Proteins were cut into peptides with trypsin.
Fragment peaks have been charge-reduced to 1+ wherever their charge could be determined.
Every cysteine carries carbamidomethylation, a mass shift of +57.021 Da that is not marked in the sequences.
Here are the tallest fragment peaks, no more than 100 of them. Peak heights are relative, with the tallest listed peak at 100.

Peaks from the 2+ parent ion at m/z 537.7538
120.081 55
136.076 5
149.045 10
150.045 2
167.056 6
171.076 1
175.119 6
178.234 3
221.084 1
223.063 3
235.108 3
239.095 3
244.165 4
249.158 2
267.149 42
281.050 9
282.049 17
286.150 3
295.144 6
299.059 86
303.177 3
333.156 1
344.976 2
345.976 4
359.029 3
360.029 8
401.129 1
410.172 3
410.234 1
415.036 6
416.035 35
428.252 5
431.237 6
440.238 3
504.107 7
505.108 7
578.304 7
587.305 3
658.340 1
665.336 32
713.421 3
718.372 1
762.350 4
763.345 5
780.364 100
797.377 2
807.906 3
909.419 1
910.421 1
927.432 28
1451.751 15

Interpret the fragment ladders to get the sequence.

Precursor (2+) at m/z 537.7538: neutral mass 1073.493 Da.

y ions: C-terminus first, starting mass water plus a proton (19.018):
y1 175.119: +156.101 = R
y2 303.177: +128.058 = Q
y3 431.237: +128.060 = Q
y4 578.304: +147.067 = F
y5 665.336: +87.032 = S
y6 780.364: +115.028 = D
y7 927.432: +147.068 = F
From the end of the y ladder to the whole peptide (MH+): 147.07 = F

The b-ion series, read from the N-terminus, with a start of 1.007 (one proton):
b2 295.144: +294.137 = possibly F + F
b3 410.172: +115.028 = D

For the matched peptide, FFDSFQQR, the calculated mass is 1073.493 Da.

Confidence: 99%
Peak labels:
- 175.119: y1
- 303.177: y2
- 431.237: y3
- 578.304: y4
- 665.336: y5
- 780.364: y6
- 927.432: y7
- 295.144: b2
- 410.172: b3
- 286.150: y2-NH3
- 762.350: y6-H2O
- 763.345: y6-NH3
- 909.419: y7-H2O
- 267.149: a2
- 235.108: int(SF)
- 120.081: immonium F
- 910.421: y7-H2O 13C